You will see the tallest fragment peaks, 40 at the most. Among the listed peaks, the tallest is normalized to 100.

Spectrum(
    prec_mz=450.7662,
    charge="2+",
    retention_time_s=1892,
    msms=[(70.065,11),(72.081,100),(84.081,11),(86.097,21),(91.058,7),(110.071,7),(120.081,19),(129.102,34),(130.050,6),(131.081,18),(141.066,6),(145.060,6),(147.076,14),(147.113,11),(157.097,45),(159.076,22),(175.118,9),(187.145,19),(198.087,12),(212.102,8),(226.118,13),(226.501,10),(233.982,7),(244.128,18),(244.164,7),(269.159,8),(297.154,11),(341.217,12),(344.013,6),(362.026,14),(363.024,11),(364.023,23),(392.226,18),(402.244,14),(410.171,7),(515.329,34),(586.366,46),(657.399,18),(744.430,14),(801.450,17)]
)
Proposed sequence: VGSAALRVQ (near certain)
PTMs: none
Molecular formula: C38H69N13O12
Calculated mass: 899.5189 Da
Precursor mass error: -1.1 ppm
Share of listed intensity explained: 68%
Bonds covered: 7 of 8
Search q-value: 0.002
Source protein: Treacle protein (Tcof1, O08784)
Peaks accounted for: 72.081 is imm V, 586.366 is y(5), 157.097 is b(2), 129.102 is a(2), 515.329 is y(4), 159.076 is int. SA, 86.097 is imm L/I, 131.081 is int. SA-CO, 244.128 is b(3), 657.399 is y(6), 392.226 is y(8)-H2O^2+, 801.450 is y(8), 402.244 is y(3), 744.430 is y(7), 147.076 is y(1), 226.118 is b(3)-H2O, 297.154 is b(4)-H2O, 145.060 is int. GS, 130.050 is y(1)-NH3, 141.066 is int. SA-H2O

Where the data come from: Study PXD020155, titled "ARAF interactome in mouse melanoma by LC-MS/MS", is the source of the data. Organism of origin: Mus musculus. The study asks which proteins bind ARAF in NRAS-mutated mouse melanoma cells. Endogenous ARAF was immunoprecipitated from ARAF-only cells (BRAF and CRAF double knockout, 5 replicates) and from control cells with shRNA knockdown of ARAF (4 replicates). The immune complexes were compared by label-free quantitative LC-MS/MS. Sample details: strain: NRAS-mutated mouse melanoma cells; material: cultured melanoma cells; medium: HAM F-12 with 10% fetal bovine serum; extract: anti-ARAF immunoprecipitation, on-bead tryptic digest. The digestion used trypsin. Mass spectrometer Q Exactive HF-X, fragmentation HCD.